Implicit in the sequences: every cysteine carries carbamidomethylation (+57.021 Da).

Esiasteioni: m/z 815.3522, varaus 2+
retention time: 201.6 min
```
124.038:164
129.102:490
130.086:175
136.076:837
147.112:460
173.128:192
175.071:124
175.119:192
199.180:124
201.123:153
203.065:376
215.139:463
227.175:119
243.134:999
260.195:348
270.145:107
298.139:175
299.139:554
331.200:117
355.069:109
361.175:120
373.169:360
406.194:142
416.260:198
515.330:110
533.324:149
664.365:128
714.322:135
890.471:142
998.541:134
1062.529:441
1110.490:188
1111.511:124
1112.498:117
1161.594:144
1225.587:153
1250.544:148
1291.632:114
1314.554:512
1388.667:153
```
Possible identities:
1. DSLGM(+15.99)SDDEMSSVLK [0.99]
Monoisotopic mass: 1628.6910 Da; Mass error: -0.7 ppm; Explained intensity: 38%; Bonds covered: 8 of 14; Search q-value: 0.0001; Protein: 6-phosphogluconate dehydrogenase, decarboxylating (TRIADDRAFT_64046, B3S0A8)
Peak identities: y1-H2O 129.102; y1-NH3 130.086; y1 147.112; a2 175.071; b2 203.065; y2 260.195; b3-H2O 298.139; b4 373.169; y5 533.324; y6 664.365; y13++ 714.322; y10 1110.490; y12-CH4SO 1250.544; y12 1314.554

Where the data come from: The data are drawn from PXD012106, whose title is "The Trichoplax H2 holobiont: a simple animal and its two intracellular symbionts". The sample was prepared from Trichoplax sp. H2. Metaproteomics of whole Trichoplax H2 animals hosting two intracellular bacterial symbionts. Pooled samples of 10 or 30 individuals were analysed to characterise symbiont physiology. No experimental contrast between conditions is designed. The sample was digested using trypsin. Precursors were fragmented using HCD; instrument: Q Exactive.